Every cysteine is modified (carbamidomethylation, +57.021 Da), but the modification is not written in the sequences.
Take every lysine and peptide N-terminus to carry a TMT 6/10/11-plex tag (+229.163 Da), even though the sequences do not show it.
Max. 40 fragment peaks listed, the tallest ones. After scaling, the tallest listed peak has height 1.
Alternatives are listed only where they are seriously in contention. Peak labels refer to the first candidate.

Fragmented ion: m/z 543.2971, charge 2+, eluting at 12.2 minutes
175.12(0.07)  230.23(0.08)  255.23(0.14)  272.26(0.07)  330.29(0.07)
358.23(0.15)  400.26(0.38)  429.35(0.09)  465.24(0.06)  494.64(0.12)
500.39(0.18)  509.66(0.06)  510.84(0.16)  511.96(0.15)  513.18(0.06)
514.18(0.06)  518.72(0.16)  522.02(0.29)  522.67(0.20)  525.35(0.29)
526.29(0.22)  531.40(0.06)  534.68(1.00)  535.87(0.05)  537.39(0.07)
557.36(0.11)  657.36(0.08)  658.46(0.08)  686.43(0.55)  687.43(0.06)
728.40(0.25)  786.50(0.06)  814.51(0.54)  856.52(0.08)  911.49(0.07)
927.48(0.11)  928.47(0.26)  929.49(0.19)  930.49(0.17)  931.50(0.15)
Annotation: y1 175.12 | y2-NH3 255.23 | y2 272.26 | a1 330.29 | b1 358.23 | y3 400.26 | b2 429.35 | precursor-H2O^2 534.68 | b3 557.36 | y5 657.36 | b4 686.43 | b4 isotope 687.43 | y6 728.40 | a5 786.50 | b5 814.51 | b6 911.49
Best match: QAQEQPR (prob. 0.99)
Modified residues: only the fixed ones
Calculated mass: 1084.5828 Da
Bond coverage: 6 of 6
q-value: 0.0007
Species: Homo sapiens
Order not shown by the fragments: none

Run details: The biological material was derived from Homo sapiens. Enzymatic digestion was performed using trypsin. Spectra were recorded on Orbitrap Fusion Lumos using CID fragmentation. Expect fragment mass errors of up to 0.5 m/z.